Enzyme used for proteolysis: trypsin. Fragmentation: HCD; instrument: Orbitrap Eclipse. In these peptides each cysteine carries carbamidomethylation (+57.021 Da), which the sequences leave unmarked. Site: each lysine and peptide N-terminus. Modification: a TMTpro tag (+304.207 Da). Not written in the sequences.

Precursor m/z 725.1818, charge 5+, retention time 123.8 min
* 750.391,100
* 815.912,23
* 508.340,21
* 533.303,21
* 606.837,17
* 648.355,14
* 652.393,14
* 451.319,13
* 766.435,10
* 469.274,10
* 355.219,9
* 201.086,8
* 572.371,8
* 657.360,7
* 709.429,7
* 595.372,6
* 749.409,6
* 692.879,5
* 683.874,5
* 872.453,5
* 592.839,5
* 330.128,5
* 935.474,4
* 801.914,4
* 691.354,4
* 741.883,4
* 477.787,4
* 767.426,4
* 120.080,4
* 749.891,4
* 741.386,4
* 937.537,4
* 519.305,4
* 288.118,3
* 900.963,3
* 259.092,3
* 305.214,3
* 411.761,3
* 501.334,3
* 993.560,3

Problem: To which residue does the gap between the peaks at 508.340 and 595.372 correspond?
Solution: A difference of 87.032 is observed; it matches serine (S), residue mass 87.032.

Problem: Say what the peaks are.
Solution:
- 451.319: y1 +K
- 508.340: y2 +G
- 595.372: y3 +S
- 652.393: y4 +G
- 766.435: y5 +N
- 993.560: y7 +NL
- 501.334: b2 +PV
- 572.371: b3 +A
- 709.429: b4 +H
- 355.219: b4++
- 411.761: b5++ +I
- 937.537: b6 +D
- 469.274: b6++
- 533.303: b7++ +Q
- 606.837: b8++ +F
- 657.360: b9++ +T
- 692.879: b10++ +A
- 750.391: b11++ +D
- 815.912: b12++ +M
- 872.453: b13++ +L
- 900.963: b14++ +G
- 749.409: y5-NH3
- 648.355: b9-H2O++
- 683.874: b10-H2O++
- 741.386: b11-H2O++
- 741.883: b11-NH3++
- 935.474: b15-H2O++
- 201.086: int AE
- 259.092: int EE
- 288.118: int TAD
- 330.128: int AEE
- 120.080: immonium F
- 305.214: cleaved tag

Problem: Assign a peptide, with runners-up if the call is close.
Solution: PVAHIDQFTADMLGSAELAEEVNLNGSGK
Confidence: 0.99
Could also be: none found

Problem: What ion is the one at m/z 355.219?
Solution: That peak, m/z 355.219, is b4++: the first 4 residues (PVAH), charge 2+.

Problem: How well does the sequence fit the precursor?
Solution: That is an error of +2.3 ppm, since the calculated m/z is 725.1801.

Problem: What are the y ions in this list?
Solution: y1, y2, y3, y4, y5 and y7.

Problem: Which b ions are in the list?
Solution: b2, b3, b4, b5, b6, b7, b8, b9, b10, b11, b12, b13 and b14.